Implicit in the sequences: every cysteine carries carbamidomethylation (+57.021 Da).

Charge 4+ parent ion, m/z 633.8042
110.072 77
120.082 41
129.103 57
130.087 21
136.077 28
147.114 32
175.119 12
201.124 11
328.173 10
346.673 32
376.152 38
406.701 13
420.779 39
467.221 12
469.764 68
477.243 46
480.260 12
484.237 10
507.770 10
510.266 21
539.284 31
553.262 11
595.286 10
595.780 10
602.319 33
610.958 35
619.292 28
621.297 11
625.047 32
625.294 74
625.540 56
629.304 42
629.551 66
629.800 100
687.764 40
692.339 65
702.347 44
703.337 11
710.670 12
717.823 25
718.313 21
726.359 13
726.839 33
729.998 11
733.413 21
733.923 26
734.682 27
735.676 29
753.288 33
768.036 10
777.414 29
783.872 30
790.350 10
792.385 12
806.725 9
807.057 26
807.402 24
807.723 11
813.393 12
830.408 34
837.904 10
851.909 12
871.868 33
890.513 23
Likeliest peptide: NGRPPTSHSM(ox)HSFLHQYTGSFK [very likely]
Modified residues: oxidation on M10 | Precursor mass error: +4.4 ppm | Matched intensity: 51% | Backbone bonds with an ion: 10 of 21 | Order taken from the database: G2-R3, P5-M10, H11-F13, T18-F21
Identified fragments:
mz,ion
147.11,y1 +K
539.28,y5
702.35,y6 +Y
830.41,y7 +Q
484.24,y8²⁺ +H
726.36,y12²⁺
703.34,y18³⁺
735.68,y19³⁺ +P
806.73,y21³⁺ +GR
328.17,b3 +NGR
726.84,b13²⁺
851.91,b15²⁺ +LH
610.96,b16³⁺ +Q
129.10,y1-H2O
130.09,y1-NH3
813.39,y7-NH3
406.70,y7-H2O²⁺
692.34,b7-H2O
346.67,b7-H2O²⁺
717.82,b13-H2O²⁺
718.31,b13-NH3²⁺
629.30,parent-H2O⁴⁺
629.55,parent-NH3⁴⁺
110.07,immonium H
120.08,immonium F
136.08,immonium Y
629.80,parent-NH3⁴⁺ iso1
807.06,y21³⁺ iso1

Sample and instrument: The sample originates from Homo sapiens. The digestion used trypsin. How were the ions fragmented? By HCD.